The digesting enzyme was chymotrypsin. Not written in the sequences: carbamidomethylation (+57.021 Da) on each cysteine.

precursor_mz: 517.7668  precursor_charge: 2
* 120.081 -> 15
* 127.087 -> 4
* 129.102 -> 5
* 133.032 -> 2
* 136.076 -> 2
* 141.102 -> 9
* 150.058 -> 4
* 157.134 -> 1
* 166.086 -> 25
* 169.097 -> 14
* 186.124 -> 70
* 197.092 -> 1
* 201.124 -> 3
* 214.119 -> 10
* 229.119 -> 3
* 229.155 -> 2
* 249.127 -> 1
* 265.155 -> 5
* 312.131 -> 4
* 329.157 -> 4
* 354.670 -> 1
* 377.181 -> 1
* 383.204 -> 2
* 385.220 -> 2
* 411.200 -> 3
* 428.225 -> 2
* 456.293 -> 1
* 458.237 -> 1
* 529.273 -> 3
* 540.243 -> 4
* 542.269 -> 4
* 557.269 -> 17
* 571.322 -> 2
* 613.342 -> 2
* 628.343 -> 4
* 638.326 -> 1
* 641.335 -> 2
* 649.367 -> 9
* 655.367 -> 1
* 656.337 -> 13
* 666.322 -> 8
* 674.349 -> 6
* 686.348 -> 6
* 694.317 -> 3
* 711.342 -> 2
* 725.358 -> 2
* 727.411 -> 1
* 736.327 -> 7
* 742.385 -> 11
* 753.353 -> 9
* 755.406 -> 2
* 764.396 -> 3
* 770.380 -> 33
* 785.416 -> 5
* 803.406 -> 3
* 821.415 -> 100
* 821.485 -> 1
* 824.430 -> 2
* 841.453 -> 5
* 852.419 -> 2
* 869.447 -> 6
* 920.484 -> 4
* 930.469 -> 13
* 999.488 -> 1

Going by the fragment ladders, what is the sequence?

The precursor has m/z 517.7668 and charge 2+, which gives a neutral mass of 1033.519 Da.

Reading from the C-terminal end, the y series starts at water plus a proton (19.018):
y1 166.086: +147.068 = F
y2 265.155: +99.069 = V
y 649.367: +384.212 = a stretch of undetermined residues
y 764.396: +115.029 = D
y 821.415: +57.019 = G
y 920.484: +99.069 = V
What is left from the last y ion to MH+: 114.04 = N

b series, read from the N-terminus, starting from a proton (1.007):
b2 214.119: +213.112 = a gap that may be G + R, or N + V (this step gives no order)
b 542.269: +328.150 = a stretch of undetermined residues
b 641.335: +99.066 = V
b 770.380: +129.045 = E
b 869.447: +99.067 = V
MH+ less water exceeds the last b ion by 147.07, corresponding to F

From b 542.269, y 649.367 and the neutral mass: 156.10 = R

The assignment is NVGDRVEVF, and calculation gives its mass as 1033.519 Da.

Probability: 0.99
Identified fragments: imm F (120.081); y(1) (166.086); a(2) (186.124); b(2)-NH3 (197.092); int VE-CO (201.124); b(2) (214.119); int VE (229.119); y(2) (265.155); int GDR (329.157); b(7)-NH3²⁺ (377.181); int RVE (385.220); int VGDR (428.225); b(5) (542.269); a(6) (613.342); b(6) (641.335); y(5) (649.367); a(7) (742.385); b(7)-NH3 (753.353); y(6) (764.396); b(7) (770.380); y(7)-H2O (803.406); y(7) (821.415); a(8) (841.453); b(8)-NH3 (852.419); b(8) (869.447); y(8) (920.484)